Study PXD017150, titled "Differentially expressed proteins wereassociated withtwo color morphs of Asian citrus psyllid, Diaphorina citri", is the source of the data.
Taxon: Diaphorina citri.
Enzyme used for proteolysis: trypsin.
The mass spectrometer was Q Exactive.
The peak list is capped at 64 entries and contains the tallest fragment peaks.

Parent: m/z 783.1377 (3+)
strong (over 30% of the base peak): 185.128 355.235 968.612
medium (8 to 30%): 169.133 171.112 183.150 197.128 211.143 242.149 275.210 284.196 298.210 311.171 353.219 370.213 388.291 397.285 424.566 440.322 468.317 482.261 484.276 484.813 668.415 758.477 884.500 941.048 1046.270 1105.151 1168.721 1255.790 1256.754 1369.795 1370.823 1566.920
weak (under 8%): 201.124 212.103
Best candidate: ALIGIISNPVNSTVPIAAEVLKK
Confidence: 90%
Error: +1.1 ppm; Matched intensity: 73%; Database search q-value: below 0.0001; Protein match: Malate dehydrogenase (LOC103513073, A0A1S3D7J3); Measured neutral mass: 2346.391 Da; Stretches of unproven order: A1-L2, I6-V10, N11-S12, T13-V14, P15-I16, A17-V20
Peak labels: 169.13 = internal-PV-CO; 171.11 = internal-IG; 183.15 = internal-PI-CO; 185.13 = b2; 197.13 = internal-PV; 201.12 = internal-IS; 211.14 = internal-PI; 212.10 = internal-NP; 275.21 = y2; 284.20 = internal-LIG; 298.21 = b3; 311.17 = internal-NPV; 353.22 = internal-PIAA; 355.24 = b4; 388.29 = y3; 440.32 = a5; 468.32 = b5; 482.26 = internal-PIAAE; 484.81 = y9^2; 758.48 = y7; 968.61 = y9; 1168.72 = y11; 1369.80 = y13